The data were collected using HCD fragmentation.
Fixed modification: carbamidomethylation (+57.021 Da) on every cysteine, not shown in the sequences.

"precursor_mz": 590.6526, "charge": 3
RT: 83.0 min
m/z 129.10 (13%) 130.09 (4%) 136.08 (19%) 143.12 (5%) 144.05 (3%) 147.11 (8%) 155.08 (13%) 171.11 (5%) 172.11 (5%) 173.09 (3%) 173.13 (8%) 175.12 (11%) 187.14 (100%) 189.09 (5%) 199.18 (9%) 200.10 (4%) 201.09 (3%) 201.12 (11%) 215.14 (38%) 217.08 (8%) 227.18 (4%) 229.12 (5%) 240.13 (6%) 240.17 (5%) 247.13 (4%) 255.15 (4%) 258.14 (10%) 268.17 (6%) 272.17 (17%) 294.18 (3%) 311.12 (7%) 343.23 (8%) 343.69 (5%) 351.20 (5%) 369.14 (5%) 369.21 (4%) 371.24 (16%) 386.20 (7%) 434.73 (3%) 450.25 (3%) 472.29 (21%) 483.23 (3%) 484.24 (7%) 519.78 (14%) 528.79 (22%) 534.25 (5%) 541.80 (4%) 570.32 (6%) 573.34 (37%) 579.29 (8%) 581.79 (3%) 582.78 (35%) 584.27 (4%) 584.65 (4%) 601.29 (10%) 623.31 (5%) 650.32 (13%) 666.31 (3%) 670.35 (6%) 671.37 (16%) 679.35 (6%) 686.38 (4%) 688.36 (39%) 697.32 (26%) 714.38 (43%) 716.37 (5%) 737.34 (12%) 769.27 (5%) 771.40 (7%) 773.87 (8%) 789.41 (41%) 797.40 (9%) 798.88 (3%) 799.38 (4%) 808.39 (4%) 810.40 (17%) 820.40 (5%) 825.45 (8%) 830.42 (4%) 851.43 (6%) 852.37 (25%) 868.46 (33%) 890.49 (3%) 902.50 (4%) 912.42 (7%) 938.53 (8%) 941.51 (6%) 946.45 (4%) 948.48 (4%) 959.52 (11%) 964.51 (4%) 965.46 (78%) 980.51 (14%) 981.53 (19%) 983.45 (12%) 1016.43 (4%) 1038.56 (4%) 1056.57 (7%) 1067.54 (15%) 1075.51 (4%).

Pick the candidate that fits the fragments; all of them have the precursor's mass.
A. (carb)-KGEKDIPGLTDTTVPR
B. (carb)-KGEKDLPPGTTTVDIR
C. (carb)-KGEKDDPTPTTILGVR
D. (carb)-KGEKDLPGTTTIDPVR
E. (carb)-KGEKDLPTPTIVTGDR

Choose A, (carb)-KGEKDIPGLTDTTVPR.

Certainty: firm
Fragment assignments: 172.11 -> b(1); 175.12 -> y(1); 255.15 -> y(2)-17; 268.17 -> internal-IPG; 272.17 -> y(2); 369.21 -> internal-PGLT; 371.24 -> y(3); 386.20 -> y(7)-18^2+; 434.73 -> b(8)^2+; 472.29 -> y(4); 484.24 -> internal-PGLTD; 519.78 -> y(10)-18^2+; 528.79 -> y(10)^2+; 541.80 -> b(10)^2+; 573.34 -> y(5); 584.27 -> b(5)-17; 584.65 -> prec-18^3+; 601.29 -> b(5); 670.35 -> y(6)-18; 686.38 -> a(6); 688.36 -> y(6); 714.38 -> b(6); 789.41 -> y(7); 851.43 -> b(8)-17; 868.46 -> b(8); 902.50 -> y(8); 941.51 -> y(9)-18; 959.52 -> y(9); 964.51 -> b(9)-17; 981.53 -> b(9); 1038.56 -> y(10)-18; 1056.57 -> y(10)